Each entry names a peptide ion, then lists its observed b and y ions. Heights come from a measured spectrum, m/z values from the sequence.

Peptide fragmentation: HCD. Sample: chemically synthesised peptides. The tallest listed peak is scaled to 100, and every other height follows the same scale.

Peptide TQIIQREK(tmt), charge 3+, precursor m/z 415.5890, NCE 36
230.114 | 28 b2
331.213 | 7 y3^2
343.198 | 1 b3
376.276 | 16 y1
395.243 | 24 y4^2
451.785 | 68 y5^2
505.318 | 16 y2
508.327 | 100 y6^2
572.356 | 16 y7^2
661.419 | 1 y3
789.478 | 1 y4
902.562 | 1 y5

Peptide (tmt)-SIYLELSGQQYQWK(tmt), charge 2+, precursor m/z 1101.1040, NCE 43
317.202 | 100 b1
376.276 | 42 y1
430.286 | 68 b2
562.355 | 30 y2
593.350 | 68 b3
690.414 | 10 y3
706.434 | 28 b4
835.476 | 38 b5
853.477 | 6 y4
948.560 | 7 b6
981.536 | 2 y5
1035.592 | 4 b7
1166.616 | 1 y7
1220.672 | 2 b9

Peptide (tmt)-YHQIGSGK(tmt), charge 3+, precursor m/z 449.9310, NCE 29
265.650 | 29 b2^2
329.679 | 100 b3^2
376.276 | 3 y1
386.221 | 17 b4^2
414.732 | 3 b5^2
433.297 | 12 y2
520.329 | 11 y3
530.292 | 38 b2
577.351 | 65 y4
658.351 | 1 b3
690.435 | 31 y5
818.493 | 5 y6

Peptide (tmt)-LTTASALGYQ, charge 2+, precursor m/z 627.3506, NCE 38
147.076 | 100 y1
310.140 | 22 y2
343.254 | 25 b1
367.161 | 2 y3
444.302 | 18 b2
545.350 | 19 b3
616.387 | 29 b4
703.419 | 55 b5
774.456 | 87 b6
887.540 | 28 b7
944.561 | 53 b8

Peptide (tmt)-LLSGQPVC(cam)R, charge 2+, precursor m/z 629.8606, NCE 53
175.119 | 63 y1
335.150 | 12 y2
343.254 | 100 b1
434.218 | 5 y3
456.338 | 48 b2
531.271 | 14 y4
543.370 | 40 b3
600.392 | 29 b4
716.351 | 3 y6
728.450 | 15 b5
803.383 | 2 y7

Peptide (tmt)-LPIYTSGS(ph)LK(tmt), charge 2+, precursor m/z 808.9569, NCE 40
343.254 | 100 b1
376.276 | 51 y1
440.307 | 11 b2
489.360 | 18 y2
553.391 | 13 b3
716.454 | 10 b4
817.502 | 3 b5
904.534 | 2 b6
961.556 | 1 b7

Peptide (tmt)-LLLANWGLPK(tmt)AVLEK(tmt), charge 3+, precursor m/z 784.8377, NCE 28
343.254 | 21 b1
376.276 | 18 y1
456.338 | 18 b2
505.318 | 9 y2
569.422 | 18 b3
618.402 | 16 y3
621.913 | 100 y7^2
640.460 | 11 b4
678.455 | 7 y8^2
706.966 | 29 y9^2
717.471 | 8 y4
754.502 | 10 b5
783.003 | 17 b10^2
788.508 | 7 y5
800.005 | 15 y10^2
818.521 | 17 b11^2
857.027 | 18 y11^2
868.055 | 18 b12^2
892.545 | 20 y12^2
924.597 | 5 b13^2
940.582 | 8 b6
949.087 | 11 y13^2
989.119 | 10 b14^2
997.603 | 7 b7
1005.629 | 16 y14^2
1110.687 | 15 b8
1242.819 | 5 y7